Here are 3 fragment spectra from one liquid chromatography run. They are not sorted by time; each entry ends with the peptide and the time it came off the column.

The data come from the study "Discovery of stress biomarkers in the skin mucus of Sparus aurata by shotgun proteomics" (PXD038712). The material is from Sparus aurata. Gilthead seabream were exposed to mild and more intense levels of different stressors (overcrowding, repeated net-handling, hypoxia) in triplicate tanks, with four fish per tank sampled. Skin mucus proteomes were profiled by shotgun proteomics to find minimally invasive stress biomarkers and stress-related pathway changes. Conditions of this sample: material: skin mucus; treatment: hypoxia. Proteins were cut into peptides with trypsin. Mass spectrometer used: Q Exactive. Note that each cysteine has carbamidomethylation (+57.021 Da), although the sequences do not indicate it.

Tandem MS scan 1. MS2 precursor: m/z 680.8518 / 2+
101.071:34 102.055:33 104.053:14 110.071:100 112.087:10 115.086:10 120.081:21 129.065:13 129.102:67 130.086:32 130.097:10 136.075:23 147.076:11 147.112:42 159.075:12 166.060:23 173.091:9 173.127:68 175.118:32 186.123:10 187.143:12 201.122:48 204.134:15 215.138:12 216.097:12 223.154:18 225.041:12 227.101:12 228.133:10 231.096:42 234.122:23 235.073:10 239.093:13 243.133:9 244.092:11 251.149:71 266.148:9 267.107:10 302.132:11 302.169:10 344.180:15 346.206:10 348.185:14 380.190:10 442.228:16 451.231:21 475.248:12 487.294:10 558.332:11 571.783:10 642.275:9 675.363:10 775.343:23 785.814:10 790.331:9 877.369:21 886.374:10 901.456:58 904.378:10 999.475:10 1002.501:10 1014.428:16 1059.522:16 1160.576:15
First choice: SLTGTPESIEQAK
Certainty: very high, 99%
Peak identities: 101.071 -> immonium Q | 102.055 -> immonium E | 129.102 -> y1-18 | 130.086 -> y1-17 | 147.112 -> y1 | 173.127 -> a2 | 201.122 -> b2 | 302.169 -> b3 | 346.206 -> y3 | 442.228 -> b5-18 | 451.231 -> y8(2+) | 475.248 -> y4 | 571.783 -> y11-18(2+) | 675.363 -> y6 | 901.456 -> y8 | 1002.501 -> y9 | 1059.522 -> y10 | 1160.576 -> y11
tR = 45.2 min

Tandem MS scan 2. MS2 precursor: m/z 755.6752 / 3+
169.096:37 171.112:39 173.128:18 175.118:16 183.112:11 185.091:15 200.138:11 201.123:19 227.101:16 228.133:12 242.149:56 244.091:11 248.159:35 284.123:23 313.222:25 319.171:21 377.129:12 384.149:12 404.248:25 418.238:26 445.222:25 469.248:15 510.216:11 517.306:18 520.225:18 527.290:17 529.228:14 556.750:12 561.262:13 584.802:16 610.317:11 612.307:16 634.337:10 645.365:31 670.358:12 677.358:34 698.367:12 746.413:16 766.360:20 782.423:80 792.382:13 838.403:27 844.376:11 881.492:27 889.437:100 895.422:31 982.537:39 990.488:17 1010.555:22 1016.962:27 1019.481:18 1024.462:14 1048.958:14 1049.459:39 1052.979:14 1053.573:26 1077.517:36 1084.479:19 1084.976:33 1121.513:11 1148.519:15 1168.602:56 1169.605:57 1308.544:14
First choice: PASGRPM(ox)CPSMSTPDSWGVTK
Certainty: high, 95%
Other candidates: PASGRPMCPSM(ox)STPDSWGVTK (very low, 5%)
These differ only in where the modification sits.
Peak identities under the best match: 169.096 -> b2 | 228.133 -> a3 | 248.159 -> y2 | 404.248 -> y4 | 445.222 -> y8(2+) | 469.248 -> b5 | 520.225 -> b10-18(2+) | 529.228 -> b10(2+) | 677.358 -> y6 | 792.382 -> y7 | 889.437 -> y8 | 990.488 -> y9 | 1016.962 -> y19-64(2+) | 1048.958 -> y19(2+) | 1077.517 -> y10 | 1084.479 -> y20(2+) | 1084.976 -> y20(2+)+i
tR = 67.3 min

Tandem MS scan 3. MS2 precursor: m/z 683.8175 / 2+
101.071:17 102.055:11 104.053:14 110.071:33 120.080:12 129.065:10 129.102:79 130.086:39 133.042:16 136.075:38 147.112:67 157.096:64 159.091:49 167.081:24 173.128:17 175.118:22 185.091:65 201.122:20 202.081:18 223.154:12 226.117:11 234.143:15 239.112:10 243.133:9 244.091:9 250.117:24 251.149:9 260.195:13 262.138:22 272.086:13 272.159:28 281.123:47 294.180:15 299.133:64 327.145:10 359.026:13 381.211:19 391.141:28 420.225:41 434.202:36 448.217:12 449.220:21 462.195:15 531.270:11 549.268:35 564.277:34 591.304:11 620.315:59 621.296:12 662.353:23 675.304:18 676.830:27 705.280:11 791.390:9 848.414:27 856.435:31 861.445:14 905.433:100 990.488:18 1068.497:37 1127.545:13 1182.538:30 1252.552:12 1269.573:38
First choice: PSNYGGEIECIK
Certainty: very high, 99%
Peak identities: 102.055 -> immonium E | 129.102 -> y1-18 | 130.086 -> y1-17 | 133.042 -> immonium C(cam) | 136.075 -> immonium Y | 147.112 -> y1 | 157.096 -> a2 | 167.081 -> b2-18 | 185.091 -> b2 | 202.081 -> SN internal | 243.133 -> EI internal | 244.091 -> GGE internal | 260.195 -> y2 | 281.123 -> b3-18 | 299.133 -> b3 | 420.225 -> y3 | 434.202 -> a4 | 462.195 -> b4 | 549.268 -> y4 | 662.353 -> y5 | 675.304 -> prec-17(2+) | 705.280 -> b7 | 791.390 -> y6 | 848.414 -> y7 | 905.433 -> y8 | 1068.497 -> y9 | 1182.538 -> y10 | 1252.552 -> y11-17 | 1269.573 -> y11
tR = 52.9 min